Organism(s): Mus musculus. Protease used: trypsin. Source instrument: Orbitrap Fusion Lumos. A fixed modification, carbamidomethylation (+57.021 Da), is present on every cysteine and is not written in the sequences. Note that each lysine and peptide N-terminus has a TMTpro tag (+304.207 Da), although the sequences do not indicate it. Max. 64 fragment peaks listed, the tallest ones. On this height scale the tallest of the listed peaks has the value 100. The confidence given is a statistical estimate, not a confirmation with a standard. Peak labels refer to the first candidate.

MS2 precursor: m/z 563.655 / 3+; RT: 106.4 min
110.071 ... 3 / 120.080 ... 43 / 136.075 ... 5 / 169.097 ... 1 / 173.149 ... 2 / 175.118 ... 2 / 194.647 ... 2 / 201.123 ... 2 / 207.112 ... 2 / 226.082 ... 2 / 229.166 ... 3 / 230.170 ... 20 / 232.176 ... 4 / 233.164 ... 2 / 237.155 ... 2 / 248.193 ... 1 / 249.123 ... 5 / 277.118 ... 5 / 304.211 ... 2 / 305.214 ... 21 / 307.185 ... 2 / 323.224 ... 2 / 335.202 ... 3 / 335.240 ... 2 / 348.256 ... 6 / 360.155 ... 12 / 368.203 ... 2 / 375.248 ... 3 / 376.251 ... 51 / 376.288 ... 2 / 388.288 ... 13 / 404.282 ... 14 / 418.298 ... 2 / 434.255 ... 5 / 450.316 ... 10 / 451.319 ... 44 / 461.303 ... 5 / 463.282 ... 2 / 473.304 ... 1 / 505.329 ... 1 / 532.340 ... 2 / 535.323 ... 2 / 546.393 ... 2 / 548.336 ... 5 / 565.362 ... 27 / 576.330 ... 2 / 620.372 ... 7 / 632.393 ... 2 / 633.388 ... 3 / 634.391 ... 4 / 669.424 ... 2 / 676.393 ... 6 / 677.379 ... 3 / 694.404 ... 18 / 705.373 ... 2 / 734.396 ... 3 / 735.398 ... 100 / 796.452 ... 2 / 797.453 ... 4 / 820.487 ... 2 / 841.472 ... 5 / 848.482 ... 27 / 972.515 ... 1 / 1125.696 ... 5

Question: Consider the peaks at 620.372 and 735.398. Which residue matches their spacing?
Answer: Measured gap 115.026 versus residue mass 115.027: a match to aspartate (D).

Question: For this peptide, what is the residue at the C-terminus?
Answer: Lysine, i.e. K.

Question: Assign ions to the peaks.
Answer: 451.319 = y1; 565.362 = y2; 694.404 = y3; 841.472 = y4; 376.251 = b1; 473.304 = b2; 620.372 = b3; 735.398 = b4; 848.482 = b5; 548.336 = y2-NH3; 676.393 = y3-H2O; 677.379 = y3-NH3; 348.256 = a1; 820.487 = a5; 249.123 = FE-CO internal; 277.118 = FE internal; 360.155 = PFD internal; 120.080 = immonium F; 305.214 = intact tag

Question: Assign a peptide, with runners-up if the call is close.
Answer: APFDLFENK (99%)

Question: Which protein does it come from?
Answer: Heat shock protein HSP 90-beta (Hsp90ab1, P11499), residues 339 to 347.